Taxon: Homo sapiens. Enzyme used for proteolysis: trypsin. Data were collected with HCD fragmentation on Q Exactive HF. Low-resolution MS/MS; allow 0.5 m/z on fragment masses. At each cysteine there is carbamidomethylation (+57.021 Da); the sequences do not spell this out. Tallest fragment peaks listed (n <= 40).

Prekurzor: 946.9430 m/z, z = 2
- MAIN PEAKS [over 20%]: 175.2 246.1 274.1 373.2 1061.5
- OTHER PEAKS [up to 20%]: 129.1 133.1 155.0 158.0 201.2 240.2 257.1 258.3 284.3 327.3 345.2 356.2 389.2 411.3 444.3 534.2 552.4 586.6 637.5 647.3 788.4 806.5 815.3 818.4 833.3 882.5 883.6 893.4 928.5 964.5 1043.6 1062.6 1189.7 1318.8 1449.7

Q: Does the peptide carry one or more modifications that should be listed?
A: Modifications to report: none.

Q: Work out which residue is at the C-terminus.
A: It is arginine (R).

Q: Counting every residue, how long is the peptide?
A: The peptide is 17 residues long.

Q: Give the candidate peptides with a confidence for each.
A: CLVAMEKPASTNSDDVR
Conf.: 99%

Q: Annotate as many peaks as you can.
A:
133.1  a1
158.0  y1-17
175.2  y1
246.1  a2
257.1  y2-17 or b2-17
274.1  b2 or y2
345.2  a3
356.2  b3-17
373.2  b3
389.2  y3
444.3  b4
788.4  y7-18
806.5  y7
815.3  b7-17
893.4  y8
964.5  y9
1043.6  y10-18
1061.5  y10
1062.6  y10 M+1
1189.7  y11
1318.8  y12
1449.7  y13

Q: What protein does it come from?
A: Glucose-6-phosphate 1-dehydrogenase (G6PD, P11413), residues 269 to 285.

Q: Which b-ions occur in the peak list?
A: b3 and b4.

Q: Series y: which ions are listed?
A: y1, y3, y7, y8, y9, y10, y11, y12 and y13.